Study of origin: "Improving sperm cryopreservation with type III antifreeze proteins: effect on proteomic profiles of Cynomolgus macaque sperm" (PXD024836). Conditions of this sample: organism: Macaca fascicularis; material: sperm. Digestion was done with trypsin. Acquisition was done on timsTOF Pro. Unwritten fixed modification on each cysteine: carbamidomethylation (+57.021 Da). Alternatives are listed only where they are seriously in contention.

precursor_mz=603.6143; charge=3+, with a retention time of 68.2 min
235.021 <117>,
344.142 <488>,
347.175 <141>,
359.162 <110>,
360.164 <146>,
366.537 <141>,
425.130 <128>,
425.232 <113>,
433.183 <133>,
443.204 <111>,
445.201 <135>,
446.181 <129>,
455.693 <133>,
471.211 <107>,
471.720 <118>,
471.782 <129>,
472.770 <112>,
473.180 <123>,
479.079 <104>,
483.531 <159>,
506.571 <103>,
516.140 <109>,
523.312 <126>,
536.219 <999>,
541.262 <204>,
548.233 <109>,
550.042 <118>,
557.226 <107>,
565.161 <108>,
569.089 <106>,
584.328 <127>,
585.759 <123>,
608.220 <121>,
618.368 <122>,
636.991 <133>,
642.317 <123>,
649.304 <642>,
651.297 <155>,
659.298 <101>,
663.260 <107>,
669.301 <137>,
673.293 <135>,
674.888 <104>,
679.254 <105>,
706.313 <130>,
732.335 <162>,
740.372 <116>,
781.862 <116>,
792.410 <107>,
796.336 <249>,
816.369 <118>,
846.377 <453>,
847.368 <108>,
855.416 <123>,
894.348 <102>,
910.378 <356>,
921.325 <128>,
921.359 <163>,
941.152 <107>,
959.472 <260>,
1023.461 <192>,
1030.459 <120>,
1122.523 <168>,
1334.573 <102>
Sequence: IDDIETVINM(+15.99)LCNSR
Estimated probability: 99%
Modified residues: oxidation on M10; Calculated monoisotopic mass: 1807.8444 Da; Error: -12.9 ppm; Explained intensity: 41%; Backbone bonds with an ion: 7 of 14; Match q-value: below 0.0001; Precursor neutral mass: 1807.821 Da; Order taken from the database: I1-D3, I4-T6, C12-R15
Labelled peaks: [(344.142, "b3"), (359.162, "y3-NH3"), (455.693, "y7++"), (473.180, "int(DDIE)"), (536.219, "y4"), (649.304, "y5"), (669.301, "b6-H2O"), (732.335, "y6-CH4SO"), (781.862, "y13-H2O++"), (796.336, "y6"), (846.377, "y7-CH4SO"), (910.378, "y7"), (1023.461, "y8"), (1122.523, "y9")]